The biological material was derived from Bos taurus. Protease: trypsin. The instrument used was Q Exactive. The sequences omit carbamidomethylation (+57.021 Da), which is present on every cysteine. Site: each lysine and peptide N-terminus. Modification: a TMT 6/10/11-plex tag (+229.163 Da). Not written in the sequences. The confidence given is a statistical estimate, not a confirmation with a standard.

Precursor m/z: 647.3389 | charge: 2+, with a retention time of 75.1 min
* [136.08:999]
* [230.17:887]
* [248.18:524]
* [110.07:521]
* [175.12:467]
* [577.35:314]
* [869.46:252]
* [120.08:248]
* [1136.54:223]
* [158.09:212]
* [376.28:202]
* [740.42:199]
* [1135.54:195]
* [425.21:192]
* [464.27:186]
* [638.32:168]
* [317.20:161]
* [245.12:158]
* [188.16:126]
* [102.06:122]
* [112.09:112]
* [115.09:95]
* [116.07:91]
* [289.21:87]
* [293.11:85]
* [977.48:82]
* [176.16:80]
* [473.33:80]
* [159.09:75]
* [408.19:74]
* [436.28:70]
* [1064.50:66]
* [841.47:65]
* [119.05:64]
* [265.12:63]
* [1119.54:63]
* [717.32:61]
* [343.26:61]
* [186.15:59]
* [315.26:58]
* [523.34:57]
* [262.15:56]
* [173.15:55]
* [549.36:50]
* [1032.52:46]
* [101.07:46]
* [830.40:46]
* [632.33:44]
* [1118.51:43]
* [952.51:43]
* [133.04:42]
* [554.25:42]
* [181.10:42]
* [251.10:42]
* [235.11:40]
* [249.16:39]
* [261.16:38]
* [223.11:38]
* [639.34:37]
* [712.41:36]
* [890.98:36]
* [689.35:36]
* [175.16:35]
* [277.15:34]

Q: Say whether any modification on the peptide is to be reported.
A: No, none to report.

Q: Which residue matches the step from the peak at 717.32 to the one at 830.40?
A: The spacing of 113.08 matches leucine or isoleucine (L/I), whose residue mass is 113.08.

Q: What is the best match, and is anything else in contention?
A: {"SFLYEYSR": 0.99}

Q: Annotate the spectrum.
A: 136.08 [Y immonium]; 230.17 [cleaved tag]; 175.12 [y1]; 577.35 [b3]; 869.46 [b5]; 120.08 [F immonium]; 158.09 [y1-NH3]; 740.42 [b4]; 425.21 [y3]; 464.27 [b2]; 317.20 [b1]; 245.12 [y2-NH3]; 102.06 [E immonium]; 112.09 [R-NH3 immonium]; 289.21 [a1]; 293.11 [YE internal]; 977.48 [y7]; 408.19 [y3-NH3]; 436.28 [a2]; 841.47 [a5]; 265.12 [YE-CO internal]; 717.32 [y5]; 262.15 [y2]; 549.36 [a3]; 1032.52 [b6]; 830.40 [y6]; 554.25 [y4]; 251.10 [YS internal]; 249.16 [LY-CO internal]; 261.16 [FL internal]; 223.11 [YS-CO internal]; 277.15 [LY internal]

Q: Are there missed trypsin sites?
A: There are none.

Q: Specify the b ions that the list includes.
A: b1, b2, b3, b4, b5 and b6.